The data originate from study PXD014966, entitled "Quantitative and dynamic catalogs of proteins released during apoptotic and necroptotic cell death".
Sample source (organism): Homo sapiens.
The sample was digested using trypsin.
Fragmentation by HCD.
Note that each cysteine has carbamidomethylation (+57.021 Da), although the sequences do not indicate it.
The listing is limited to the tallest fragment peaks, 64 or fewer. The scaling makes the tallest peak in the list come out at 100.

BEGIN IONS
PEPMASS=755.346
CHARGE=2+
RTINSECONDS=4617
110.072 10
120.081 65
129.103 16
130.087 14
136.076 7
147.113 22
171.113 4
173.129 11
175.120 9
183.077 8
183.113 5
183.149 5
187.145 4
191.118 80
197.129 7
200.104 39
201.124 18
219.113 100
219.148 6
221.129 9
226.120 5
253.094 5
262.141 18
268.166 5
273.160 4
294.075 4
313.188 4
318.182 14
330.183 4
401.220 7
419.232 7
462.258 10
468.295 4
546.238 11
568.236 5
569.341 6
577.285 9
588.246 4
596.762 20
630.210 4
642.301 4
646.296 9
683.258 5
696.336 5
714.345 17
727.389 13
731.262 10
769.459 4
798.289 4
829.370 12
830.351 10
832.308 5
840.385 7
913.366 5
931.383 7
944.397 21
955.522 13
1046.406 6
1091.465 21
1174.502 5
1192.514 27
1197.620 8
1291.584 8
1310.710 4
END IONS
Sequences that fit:
#1 AFVTFDDHDTVDK (confident)
PTMs: none | Calculated monoisotopic mass: 1508.6783 Da | Share of listed intensity explained: 70% | Bonds covered: 10 of 12 | Taxon: Homo sapiens | Neutral mass: 1508.677 Da | Specificity: one end was not made by the enzyme | Order not shown by the fragments: A1-F2, T10-V11
Peak identities:
| m/z | ion |
|---|---|
| 219.113 | b(2)+ |
| 191.118 | a(2)+ |
| 120.081 | imm. F |
| 1192.514 | y(10)+ |
| 147.113 | y(1)+ |
| 944.397 | y(8)+ |
| 1091.465 | y(9)+ |
| 596.762 | y(10)++ |
| 201.124 | internal VT |
| 262.141 | y(2)+ |
| 714.345 | y(6)+ |
| 129.103 | y(1)-H2O+ |
| 130.087 | y(1)-NH3+ |
| 318.182 | b(3)+ |
| 829.370 | y(7)+ |
| 173.129 | internal VT-CO |
| 546.238 | y(9)++ |
| 110.072 | imm. H |
| 462.258 | y(4)+ |
| 577.285 | y(5)+ |
| 646.296 | y(11)++ |
| 1291.584 | y(11)+ |
| 401.220 | b(4)-H2O+ |
| 419.232 | b(4)+ |
| 1174.502 | y(10)-H2O+ |
| 183.113 | internal VT-H2O |
| 696.336 | y(6)-H2O+ |
| 253.094 | internal DH |
| 588.246 | y(10)-NH3++ |